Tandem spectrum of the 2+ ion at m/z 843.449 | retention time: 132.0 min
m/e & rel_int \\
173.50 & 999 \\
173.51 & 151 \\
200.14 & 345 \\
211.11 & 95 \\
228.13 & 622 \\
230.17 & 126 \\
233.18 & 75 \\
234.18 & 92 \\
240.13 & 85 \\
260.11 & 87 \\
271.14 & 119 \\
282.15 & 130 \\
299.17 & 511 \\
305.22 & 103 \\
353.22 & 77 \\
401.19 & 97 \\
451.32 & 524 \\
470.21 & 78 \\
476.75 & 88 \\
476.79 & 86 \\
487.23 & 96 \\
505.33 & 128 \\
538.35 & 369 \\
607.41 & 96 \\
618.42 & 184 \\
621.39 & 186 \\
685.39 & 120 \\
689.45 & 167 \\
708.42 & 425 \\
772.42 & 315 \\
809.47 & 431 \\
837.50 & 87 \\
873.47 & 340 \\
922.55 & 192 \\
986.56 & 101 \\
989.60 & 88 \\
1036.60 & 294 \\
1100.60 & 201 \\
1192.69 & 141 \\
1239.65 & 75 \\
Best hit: NLAMGVNLTSM[Oxidation]SK[TMTpro]
Confidence in the match: 0.99
Monoisotopic mass: 1684.8813 Da | Bonds covered: 10 of 12 | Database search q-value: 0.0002 | Protein: Proliferating cell nuclear antigen (Pcna, P17918) | Position in protein: 65-77 | Neutral mass: 1684.883 Da
Annotation: 200.14 a2+, 211.11 b2-NH3+, 228.13 b2+, 260.11 int AMG, 271.14 int GVN, 282.15 b3-NH3+, 299.17 b3+, 305.22 tag ion, 451.32 y1+, 470.21 b5-NH3+, 487.23 b5+, 538.35 y2+, 621.39 y3-CH4SO+, 685.39 y3+, 708.42 y4-CH4SO+, 772.42 y4+, 809.47 y5-CH4SO+, 873.47 y5+, 922.55 y6-CH4SO+, 986.56 y6+, 1036.60 y7-CH4SO+, 1100.60 y7+, 1192.69 y9-CH4SO+

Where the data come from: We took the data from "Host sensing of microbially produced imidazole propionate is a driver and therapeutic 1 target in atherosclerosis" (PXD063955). The origin of the sample is Mus musculus. Protein digestion was performed with trypsin. Instrument: Orbitrap Fusion (fragmentation by HCD).